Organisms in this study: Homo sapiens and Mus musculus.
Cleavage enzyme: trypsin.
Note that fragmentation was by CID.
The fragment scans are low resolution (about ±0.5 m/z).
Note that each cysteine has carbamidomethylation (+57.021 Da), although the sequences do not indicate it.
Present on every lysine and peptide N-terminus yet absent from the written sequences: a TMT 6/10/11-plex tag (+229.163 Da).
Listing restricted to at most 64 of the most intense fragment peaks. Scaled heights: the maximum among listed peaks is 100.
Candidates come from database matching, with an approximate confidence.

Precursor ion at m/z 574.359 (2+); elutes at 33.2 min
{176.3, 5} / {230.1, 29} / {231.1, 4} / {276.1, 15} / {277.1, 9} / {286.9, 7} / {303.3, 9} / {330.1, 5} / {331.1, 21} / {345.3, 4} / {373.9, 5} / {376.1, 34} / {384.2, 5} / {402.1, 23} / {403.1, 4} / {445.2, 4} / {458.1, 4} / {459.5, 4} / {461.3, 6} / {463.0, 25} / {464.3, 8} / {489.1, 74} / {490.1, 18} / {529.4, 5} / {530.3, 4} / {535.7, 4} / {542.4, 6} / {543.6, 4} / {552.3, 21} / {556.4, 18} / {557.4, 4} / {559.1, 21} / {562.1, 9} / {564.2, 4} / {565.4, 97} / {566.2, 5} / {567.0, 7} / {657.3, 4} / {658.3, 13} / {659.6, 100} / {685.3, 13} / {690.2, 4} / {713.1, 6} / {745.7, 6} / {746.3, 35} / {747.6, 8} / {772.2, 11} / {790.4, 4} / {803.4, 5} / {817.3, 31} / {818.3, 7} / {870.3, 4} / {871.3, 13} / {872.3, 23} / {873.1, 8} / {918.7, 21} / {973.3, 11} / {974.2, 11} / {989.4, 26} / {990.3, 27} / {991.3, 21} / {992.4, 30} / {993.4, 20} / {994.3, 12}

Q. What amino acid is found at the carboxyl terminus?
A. K, lysine.

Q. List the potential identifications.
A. TASPVSK - 98%

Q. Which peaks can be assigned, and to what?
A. 330.1 = y(4)(2+), 331.1 = b(1), 376.1 = y(1), 402.1 = b(2), 403.1 = b(2) iso1, 445.2 = y(2)-H2O, 461.3 = a(3), 463.0 = y(2), 489.1 = b(3), 490.1 = b(3) iso1, 565.4 = p-H2O(2+), 657.3 = a(5), 685.3 = b(5), 746.3 = y(5), 772.2 = b(6), 817.3 = y(6), 818.3 = y(6) iso1